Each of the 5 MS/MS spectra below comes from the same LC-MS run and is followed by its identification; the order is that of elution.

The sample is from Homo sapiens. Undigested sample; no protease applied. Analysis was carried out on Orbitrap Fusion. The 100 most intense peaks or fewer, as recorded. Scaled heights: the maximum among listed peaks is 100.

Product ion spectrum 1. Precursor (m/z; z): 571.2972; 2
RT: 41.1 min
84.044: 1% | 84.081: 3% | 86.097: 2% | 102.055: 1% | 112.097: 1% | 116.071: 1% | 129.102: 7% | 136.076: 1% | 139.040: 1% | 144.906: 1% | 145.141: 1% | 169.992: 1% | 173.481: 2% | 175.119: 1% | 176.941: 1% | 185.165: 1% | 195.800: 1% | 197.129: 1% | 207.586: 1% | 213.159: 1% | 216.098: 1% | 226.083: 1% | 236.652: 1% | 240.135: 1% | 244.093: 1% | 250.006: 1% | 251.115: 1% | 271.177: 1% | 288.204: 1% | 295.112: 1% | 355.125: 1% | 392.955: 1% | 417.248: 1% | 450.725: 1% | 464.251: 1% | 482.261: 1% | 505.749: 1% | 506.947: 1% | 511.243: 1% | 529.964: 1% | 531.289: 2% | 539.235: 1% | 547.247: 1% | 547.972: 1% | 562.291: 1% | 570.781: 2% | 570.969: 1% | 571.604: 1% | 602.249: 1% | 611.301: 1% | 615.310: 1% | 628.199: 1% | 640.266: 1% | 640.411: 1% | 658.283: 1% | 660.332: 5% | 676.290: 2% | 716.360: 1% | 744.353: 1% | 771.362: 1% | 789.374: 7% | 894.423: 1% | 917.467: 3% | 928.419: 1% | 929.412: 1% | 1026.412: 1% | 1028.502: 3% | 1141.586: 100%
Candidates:
- (-17.03)-QLKEENERL (confidence 99%)
Peak annotations: 288.204 y2; 417.248 y3; 531.289 y4; 660.332 y5; 789.374 y6; 917.467 y7; 482.261 b4; 611.301 b5; 505.749 b8++; 271.177 y2-NH3; 771.362 y6-H2O; 450.725 y7-NH3++; 464.251 b4-H2O; 84.044 a1; 197.129 a2; 562.291 precursor-H2O++; 1141.586 precursor; 84.081 immonium K-NH3; 86.097 immonium L/I; 102.055 immonium E

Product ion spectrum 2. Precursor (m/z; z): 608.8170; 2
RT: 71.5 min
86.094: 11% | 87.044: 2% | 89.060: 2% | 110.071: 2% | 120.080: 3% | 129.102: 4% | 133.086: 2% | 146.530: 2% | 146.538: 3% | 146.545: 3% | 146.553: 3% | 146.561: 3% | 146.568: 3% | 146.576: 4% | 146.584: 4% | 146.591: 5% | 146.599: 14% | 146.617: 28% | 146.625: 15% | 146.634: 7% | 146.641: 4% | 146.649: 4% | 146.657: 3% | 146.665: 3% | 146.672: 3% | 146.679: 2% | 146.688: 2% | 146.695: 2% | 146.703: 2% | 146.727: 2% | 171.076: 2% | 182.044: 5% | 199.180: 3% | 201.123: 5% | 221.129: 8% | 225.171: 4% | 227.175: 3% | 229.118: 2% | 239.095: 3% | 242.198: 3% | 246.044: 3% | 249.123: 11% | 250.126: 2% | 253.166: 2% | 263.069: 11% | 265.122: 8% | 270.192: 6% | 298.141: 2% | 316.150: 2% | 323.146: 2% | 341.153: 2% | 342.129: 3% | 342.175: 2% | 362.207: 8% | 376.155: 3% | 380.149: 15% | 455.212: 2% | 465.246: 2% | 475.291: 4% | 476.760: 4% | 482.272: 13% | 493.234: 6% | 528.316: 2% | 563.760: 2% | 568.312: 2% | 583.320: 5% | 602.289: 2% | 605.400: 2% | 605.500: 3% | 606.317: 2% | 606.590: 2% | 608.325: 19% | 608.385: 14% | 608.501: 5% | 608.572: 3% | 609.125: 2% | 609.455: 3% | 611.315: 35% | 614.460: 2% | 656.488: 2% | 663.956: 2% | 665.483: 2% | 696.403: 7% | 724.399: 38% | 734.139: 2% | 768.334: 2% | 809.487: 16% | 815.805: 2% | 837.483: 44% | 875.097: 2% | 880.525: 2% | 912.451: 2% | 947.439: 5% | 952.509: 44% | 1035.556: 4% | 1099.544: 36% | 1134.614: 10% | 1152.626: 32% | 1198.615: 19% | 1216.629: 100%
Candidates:
- RIPDEIIDM(+15.99)V (confidence 99%)
Peak annotations: 265.122 y2; 380.149 y3; 493.234 y4; 606.317 y5; 947.439 y8; 270.192 b2; 482.272 b4; 611.315 b5; 724.399 b6; 837.483 b7; 952.509 b8; 476.760 b8++; 1099.544 b9; 201.123 y2-CH4SO; 316.150 y3-CH4SO; 253.166 b2-NH3; 465.246 b4-NH3; 242.198 a2; 583.320 a5; 696.403 a6; 809.487 a7; 1216.629 precursor; 342.129 int PDE; 376.155 int IDM(+15.99); 455.212 int IPDE; 86.094 immonium L/I

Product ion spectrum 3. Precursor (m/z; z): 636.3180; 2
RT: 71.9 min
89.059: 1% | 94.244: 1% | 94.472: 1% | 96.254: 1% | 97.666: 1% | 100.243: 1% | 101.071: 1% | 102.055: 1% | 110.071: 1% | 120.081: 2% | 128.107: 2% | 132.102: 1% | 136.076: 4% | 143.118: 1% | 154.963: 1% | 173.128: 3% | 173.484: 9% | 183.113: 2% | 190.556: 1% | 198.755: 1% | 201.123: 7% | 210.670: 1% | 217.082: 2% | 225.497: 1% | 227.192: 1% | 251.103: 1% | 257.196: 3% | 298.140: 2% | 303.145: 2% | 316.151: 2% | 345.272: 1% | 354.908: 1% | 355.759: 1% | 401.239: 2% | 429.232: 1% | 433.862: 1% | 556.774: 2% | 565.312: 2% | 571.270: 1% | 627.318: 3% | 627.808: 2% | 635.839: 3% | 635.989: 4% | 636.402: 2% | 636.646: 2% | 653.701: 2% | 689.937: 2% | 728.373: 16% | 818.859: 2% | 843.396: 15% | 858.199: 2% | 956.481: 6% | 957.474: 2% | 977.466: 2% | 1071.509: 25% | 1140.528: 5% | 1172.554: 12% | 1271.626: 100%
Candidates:
- VTDIDYRNYL (confidence 99%)
Peak annotations: 132.102 y1; 565.312 y4; 728.373 y5; 843.396 y6; 956.481 y7; 1071.509 y8; 1172.554 y9; 201.123 b2; 316.151 b3; 429.232 b4; 977.466 b8; 1140.528 b9; 183.113 b2-H2O; 298.140 b3-H2O; 173.128 a2; 401.239 a4; 627.318 precursor-H2O++; 627.808 precursor-NH3++; 1271.626 precursor; 217.082 int TD; 136.076 immonium Y

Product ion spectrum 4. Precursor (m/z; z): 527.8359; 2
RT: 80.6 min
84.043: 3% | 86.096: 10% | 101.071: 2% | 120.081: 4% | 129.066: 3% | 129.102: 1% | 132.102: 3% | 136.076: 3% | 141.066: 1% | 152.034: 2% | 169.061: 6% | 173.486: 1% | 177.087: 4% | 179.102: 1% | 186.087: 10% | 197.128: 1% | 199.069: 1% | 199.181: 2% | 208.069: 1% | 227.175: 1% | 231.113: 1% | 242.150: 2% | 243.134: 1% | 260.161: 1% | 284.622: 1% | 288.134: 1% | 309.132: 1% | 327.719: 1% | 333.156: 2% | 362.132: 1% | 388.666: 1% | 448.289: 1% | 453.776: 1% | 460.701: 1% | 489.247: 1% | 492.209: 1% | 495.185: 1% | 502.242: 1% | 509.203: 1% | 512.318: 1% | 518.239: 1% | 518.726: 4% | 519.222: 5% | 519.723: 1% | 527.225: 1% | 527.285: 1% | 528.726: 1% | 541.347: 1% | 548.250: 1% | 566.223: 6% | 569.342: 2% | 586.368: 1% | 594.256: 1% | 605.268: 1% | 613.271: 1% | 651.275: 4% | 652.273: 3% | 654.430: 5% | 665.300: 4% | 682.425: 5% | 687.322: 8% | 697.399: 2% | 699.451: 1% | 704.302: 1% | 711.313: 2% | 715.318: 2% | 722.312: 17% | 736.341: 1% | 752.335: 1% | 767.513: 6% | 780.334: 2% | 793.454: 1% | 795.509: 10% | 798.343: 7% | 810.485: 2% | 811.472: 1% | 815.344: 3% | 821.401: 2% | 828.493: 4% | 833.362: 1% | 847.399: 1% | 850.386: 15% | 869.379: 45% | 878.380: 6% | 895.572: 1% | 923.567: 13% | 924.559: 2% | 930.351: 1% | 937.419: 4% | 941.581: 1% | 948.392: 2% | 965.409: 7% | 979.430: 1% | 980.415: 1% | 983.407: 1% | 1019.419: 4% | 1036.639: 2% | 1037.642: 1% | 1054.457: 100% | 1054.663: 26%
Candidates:
- LLERGLLQL (confidence 90%)
Peak annotations: 132.102 y1; 260.161 y2; 699.451 y6; 828.493 y7; 941.581 y8; 227.175 b2; 512.318 b4; 569.342 b5; 682.425 b6; 795.509 b7; 923.567 b8; 242.150 y2-H2O; 243.134 y2-NH3; 810.485 y7-H2O; 811.472 y7-NH3; 453.776 b8-NH3++; 199.181 a2; 541.347 a5; 654.430 a6; 767.513 a7; 895.572 a8; 1054.663 precursor; 84.043 immonium E-H2O; 86.096 immonium L/I; 101.071 immonium Q

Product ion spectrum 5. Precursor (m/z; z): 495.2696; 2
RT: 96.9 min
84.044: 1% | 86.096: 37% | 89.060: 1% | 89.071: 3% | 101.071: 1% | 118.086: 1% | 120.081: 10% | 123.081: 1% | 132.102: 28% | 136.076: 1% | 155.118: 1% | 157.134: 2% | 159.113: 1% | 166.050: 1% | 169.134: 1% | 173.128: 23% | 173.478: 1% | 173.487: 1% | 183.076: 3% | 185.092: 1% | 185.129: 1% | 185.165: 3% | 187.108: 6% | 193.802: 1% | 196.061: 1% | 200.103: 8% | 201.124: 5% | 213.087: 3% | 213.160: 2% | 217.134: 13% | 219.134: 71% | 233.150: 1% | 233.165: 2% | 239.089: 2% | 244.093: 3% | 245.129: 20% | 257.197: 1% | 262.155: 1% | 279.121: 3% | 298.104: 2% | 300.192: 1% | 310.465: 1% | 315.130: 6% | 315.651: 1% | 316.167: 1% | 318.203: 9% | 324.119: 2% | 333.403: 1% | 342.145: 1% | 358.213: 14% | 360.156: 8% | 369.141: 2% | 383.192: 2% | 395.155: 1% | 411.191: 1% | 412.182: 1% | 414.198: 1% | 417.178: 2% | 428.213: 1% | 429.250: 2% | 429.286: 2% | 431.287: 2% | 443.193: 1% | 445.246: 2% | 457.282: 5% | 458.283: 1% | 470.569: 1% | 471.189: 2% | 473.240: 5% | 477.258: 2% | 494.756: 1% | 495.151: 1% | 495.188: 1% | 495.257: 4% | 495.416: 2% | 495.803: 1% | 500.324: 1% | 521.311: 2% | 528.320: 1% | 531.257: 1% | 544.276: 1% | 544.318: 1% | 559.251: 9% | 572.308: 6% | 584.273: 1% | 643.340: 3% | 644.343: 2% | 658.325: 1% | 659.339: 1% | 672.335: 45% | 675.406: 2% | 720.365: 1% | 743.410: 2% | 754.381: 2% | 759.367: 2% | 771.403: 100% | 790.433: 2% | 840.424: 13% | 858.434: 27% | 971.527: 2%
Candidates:
- AQDPFLVSI (confidence 99%)
Peak annotations: 132.102 y1; 219.134 y2; 318.203 y3; 431.287 y4; 675.406 y6; 790.433 y7; 200.103 b2; 315.130 b3; 412.182 b4; 559.251 b5; 672.335 b6; 771.403 b7; 858.434 b8; 201.124 y2-H2O; 300.192 y3-H2O; 183.076 b2-NH3; 298.104 b3-NH3; 395.155 b4-NH3; 754.381 b7-NH3; 840.424 b8-H2O; 531.257 a5; 644.343 a6; 743.410 a7; 159.113 int VS-CO; 185.092 int DP-CO; 185.165 int LV-CO; 187.108 int VS; 213.087 int DP; 213.160 int LV; 217.134 int PF-CO; 244.093 int QD; 245.129 int PF; 358.213 int PFL; 360.156 int DPF; 457.282 int PFLV; 473.240 int DPFL; 84.044 immonium Q-NH3; 86.096 immonium L/I; 101.071 immonium Q; 120.081 immonium F; 458.283 int PFLV iso1